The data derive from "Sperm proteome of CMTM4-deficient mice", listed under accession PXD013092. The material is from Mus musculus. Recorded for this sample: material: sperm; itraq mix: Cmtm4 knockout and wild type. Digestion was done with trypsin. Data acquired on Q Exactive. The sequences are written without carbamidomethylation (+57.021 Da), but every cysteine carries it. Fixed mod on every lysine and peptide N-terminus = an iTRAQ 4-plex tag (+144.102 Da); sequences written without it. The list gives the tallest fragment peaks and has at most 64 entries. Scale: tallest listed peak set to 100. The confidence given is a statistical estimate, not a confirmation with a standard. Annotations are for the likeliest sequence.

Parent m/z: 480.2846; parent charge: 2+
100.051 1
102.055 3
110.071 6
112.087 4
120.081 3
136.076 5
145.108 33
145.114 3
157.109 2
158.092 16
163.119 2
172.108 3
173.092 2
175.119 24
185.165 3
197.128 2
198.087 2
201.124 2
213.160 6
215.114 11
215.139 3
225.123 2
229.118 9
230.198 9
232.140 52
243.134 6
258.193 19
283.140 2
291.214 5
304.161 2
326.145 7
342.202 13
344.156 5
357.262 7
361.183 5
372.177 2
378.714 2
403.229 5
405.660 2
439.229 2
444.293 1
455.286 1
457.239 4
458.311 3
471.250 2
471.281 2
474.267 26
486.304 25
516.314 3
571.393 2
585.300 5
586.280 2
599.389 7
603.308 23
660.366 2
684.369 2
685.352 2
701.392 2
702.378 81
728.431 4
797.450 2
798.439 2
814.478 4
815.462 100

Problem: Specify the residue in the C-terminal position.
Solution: R = arginine.

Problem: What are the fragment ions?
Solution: y(6) at 702.378, y(2) at 232.140, cleaved tag at 145.108, y(4) at 474.267, b(3) at 486.304, y(1) at 175.119, y(5) at 603.308, b(1) at 258.193, y(1)-17 at 158.092, int(VEL) at 342.202, y(2)-17 at 215.114, a(1) at 230.198, int(VE) at 229.118, b(2) at 357.262, b(4) at 599.389, int(EL) at 243.134, y(3)-17 at 344.156, y(5)-18 at 585.300, y(3) at 361.183, R-17 immonium at 112.087, b(5) at 728.431, y(4)-17 at 457.239, int(EL-28) at 215.139, a(3) at 458.311, E immonium at 102.055, int(ELE) at 372.177, int(VE-28) at 201.124, y(5)-17 at 586.280, y(1)-18 at 157.109, precursor-18^2 at 471.281, y(6)-17 at 685.352, int(EL-18) at 225.123, y(6)-18 at 684.369, a(4) at 571.393

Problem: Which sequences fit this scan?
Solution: IVELEGR
P(correct): 99%

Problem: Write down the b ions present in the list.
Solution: b1, b2, b3, b4 and b5.